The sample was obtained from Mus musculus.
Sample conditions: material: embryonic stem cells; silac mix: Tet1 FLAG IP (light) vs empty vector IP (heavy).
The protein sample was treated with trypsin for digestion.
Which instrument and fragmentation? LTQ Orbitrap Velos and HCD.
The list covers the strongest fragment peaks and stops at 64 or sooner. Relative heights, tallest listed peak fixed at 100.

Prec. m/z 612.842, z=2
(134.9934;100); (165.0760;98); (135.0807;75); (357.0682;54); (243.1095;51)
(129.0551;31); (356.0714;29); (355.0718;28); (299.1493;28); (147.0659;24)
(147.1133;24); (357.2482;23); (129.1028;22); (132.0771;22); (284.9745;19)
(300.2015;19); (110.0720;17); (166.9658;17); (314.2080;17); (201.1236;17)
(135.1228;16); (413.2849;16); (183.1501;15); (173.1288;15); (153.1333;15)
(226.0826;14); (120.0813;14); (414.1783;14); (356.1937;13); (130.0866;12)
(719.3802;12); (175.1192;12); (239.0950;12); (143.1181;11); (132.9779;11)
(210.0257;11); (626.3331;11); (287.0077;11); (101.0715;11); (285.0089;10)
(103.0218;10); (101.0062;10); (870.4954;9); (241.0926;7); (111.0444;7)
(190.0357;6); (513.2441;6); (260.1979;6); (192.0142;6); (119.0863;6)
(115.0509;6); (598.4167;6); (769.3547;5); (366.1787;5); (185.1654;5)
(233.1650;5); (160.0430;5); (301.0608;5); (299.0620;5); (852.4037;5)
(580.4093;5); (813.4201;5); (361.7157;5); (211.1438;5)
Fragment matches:
101.0715 imm. Q
110.0720 imm. H
120.0813 imm. F
129.1028 y1-H2O
130.0866 y1-NH3
147.1133 y1
226.0826 b2-NH3
243.1095 b2
260.1979 y2
356.1937 b3
357.2482 y3
361.7157 y6(2+)
Candidates, best first: {"NQIFHEVPLK": "high, 99%"}
Calculated monoisotopic mass: 1223.6663 Da
Share of listed intensity explained: 19%
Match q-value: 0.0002
Protein's organism: Mus musculus
Observed mass: 1223.669 Da
Residues whose order the peaks leave open: N1-Q2, H5-V7